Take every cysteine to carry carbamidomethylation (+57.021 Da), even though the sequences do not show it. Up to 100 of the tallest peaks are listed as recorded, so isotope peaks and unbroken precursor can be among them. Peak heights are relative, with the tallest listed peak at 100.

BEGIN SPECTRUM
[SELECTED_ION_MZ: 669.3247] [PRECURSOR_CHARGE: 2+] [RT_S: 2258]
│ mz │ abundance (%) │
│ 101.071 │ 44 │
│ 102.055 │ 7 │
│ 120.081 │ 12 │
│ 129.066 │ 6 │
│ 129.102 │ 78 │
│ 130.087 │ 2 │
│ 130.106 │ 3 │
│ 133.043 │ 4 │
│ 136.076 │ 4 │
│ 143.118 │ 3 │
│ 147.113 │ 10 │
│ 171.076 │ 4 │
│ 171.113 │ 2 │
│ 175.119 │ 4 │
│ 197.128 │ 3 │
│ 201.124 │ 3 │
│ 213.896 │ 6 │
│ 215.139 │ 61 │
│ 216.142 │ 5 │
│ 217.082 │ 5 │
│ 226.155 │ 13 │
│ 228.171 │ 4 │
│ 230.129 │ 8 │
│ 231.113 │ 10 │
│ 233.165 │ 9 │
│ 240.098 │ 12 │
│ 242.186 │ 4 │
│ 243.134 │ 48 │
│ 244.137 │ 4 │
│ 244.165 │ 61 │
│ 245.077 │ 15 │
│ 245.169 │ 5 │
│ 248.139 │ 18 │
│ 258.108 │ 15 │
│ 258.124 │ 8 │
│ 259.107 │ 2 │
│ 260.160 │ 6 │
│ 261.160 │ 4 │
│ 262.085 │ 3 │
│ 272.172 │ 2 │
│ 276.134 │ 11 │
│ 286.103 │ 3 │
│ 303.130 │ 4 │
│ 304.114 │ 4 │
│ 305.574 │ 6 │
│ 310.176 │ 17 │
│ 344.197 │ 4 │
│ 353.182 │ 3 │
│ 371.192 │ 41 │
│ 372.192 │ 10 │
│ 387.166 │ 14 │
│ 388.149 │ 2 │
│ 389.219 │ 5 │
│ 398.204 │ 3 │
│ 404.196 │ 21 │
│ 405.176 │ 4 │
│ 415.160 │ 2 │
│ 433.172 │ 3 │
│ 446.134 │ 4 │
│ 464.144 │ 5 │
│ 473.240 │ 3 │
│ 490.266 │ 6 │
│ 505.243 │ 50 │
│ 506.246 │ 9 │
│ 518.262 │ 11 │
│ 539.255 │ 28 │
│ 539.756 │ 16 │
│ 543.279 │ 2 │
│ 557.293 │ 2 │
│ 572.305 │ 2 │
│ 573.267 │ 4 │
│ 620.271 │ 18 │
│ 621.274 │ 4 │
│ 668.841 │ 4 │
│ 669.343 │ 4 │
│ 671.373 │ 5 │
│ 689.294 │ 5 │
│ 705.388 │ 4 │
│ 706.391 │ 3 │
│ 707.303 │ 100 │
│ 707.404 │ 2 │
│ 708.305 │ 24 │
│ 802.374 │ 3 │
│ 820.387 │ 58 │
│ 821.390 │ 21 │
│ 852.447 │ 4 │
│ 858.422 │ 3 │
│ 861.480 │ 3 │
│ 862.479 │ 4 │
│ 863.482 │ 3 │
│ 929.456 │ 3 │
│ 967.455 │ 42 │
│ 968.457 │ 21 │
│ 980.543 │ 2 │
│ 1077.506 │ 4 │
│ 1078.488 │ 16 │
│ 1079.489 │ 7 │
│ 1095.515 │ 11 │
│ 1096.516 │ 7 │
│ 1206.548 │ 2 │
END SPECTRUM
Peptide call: LEQFISDTCPK (confidence 0.99)
Error: +1.2 ppm
Explained intensity: 84%
Cleavages seen: 9 of 10
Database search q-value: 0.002
From protein: CD9 antigen (Cd9, P40240)
Protein positions: 157-167
Species: Mus musculus
Observed mass: 1336.635 Da
Fragment annotation: 101.071 is immonium Q | 102.055 is immonium E | 120.081 is immonium F | 129.102 is y1-H2O | 130.087 is y1-NH3 | 130.106 is y1-H2O isotope | 133.043 is immonium C(cam) | 147.113 is y1 | 201.124 is int. IS | 215.139 is a2 | 216.142 is a2 isotope | 217.082 is int. DT | 226.155 is y2-H2O | 233.165 is int. FI-CO | 240.098 is int. EQ-H2O | 243.134 is b2 | 244.137 is b2 isotope | 244.165 is y2 | 245.169 is y2 isotope | 248.139 is int. QF-CO | 258.108 is int. EQ | 259.107 is int. EQ isotope | 261.160 is int. FI | 262.085 is int. TC | 276.134 is int. QF | 286.103 is int. SDT-H2O | 304.114 is int. SDT | 353.182 is b3-H2O | 371.192 is b3 | 372.192 is b3 isotope | 387.166 is y3-NH3 | 389.219 is int. QFI | 404.196 is y3 | 405.176 is int. EQF | 464.144 is int. SDTC | 490.266 is a4 | 505.243 is y4 | 506.246 is y4 isotope | 518.262 is b4 | 539.255 is y9-H2O++ | 539.756 is y9-H2O++ isotope | 620.271 is y5 | 621.274 is y5 isotope | 689.294 is y6-H2O | 707.303 is y6 | 708.305 is y6 isotope | 802.374 is y7-H2O | 820.387 is y7 | 821.390 is y7 isotope | 967.455 is y8 | 968.457 is y8 isotope | 1077.506 is y9-H2O | 1078.488 is y9-NH3 | 1079.489 is y9-NH3 isotope | 1095.515 is y9 | 1096.516 is y9 isotope | 1206.548 is y10-H2O

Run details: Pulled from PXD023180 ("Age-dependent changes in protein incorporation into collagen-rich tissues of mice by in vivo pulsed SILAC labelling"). The sample under study is from Mus musculus. Experimental condition: treatment: pulsed SILAC heavy lysine diet. The protein sample was treated with trypsin for digestion. How were the ions fragmented? By HCD.